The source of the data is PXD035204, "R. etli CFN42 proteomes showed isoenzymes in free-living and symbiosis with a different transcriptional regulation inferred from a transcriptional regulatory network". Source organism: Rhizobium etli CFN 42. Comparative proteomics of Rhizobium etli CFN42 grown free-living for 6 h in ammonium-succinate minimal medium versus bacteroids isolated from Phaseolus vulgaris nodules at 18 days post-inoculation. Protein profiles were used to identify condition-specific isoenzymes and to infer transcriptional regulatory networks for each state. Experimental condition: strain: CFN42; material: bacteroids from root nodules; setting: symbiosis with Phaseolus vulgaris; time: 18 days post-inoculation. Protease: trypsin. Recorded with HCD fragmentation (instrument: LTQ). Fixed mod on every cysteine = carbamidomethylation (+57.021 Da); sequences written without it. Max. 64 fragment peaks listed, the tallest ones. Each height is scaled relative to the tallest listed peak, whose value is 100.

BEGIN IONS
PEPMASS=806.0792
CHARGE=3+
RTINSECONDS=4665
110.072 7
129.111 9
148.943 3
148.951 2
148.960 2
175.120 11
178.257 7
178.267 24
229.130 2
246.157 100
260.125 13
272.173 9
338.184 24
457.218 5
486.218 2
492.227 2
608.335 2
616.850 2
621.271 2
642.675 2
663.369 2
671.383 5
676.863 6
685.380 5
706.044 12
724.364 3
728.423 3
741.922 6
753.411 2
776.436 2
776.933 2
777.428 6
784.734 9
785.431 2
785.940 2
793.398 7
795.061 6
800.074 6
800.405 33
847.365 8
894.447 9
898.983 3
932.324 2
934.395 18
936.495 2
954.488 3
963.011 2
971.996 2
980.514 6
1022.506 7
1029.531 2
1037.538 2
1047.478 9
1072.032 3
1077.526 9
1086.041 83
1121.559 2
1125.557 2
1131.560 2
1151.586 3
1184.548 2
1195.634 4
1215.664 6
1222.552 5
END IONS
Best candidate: ANDRPRPVVLNHLSPEEMDAR
Estimated probability: 0.90
Mods: none
Elemental formula: C101H166N34O33S
Theoretical neutral mass: 2415.2077 Da
Matched intensity: 70%
Bonds covered: 10 of 20
Species: Rhizobium etli
Measured neutral mass: 2415.216 Da
Residues whose order the peaks leave open: A1-D3, P5-N11, P15-E16, M18-D19
Peak annotations: y2 246.157 | b19++ 1086.041 | parent-NH3+++ 800.405 | int(HLS) 338.184 | y8 934.395 | y18+++ 706.044 | y1 175.120 | y9 1047.478 | b19-NH3++ 1077.526 | y7 847.365 | imm(H) 110.072 | b13++ 741.922 | b11-NH3 1215.664 | y17++ 980.514 | parent-H2O+++ 800.074 | b12-NH3++ 676.863 | b12++ 685.380 | b4 457.218 | b17-NH3++ 954.488 | b20++ 1121.559 | b11++ 616.850 | y10 1184.548 | b14-NH3++ 776.933 | b17++ 963.011 | y4 492.227 | b14++ 785.431 | b14-H2O++ 776.436 | y17-NH3++ 971.996 | y5 621.271 | y2-NH3 229.130 | b11-NH3++ 608.335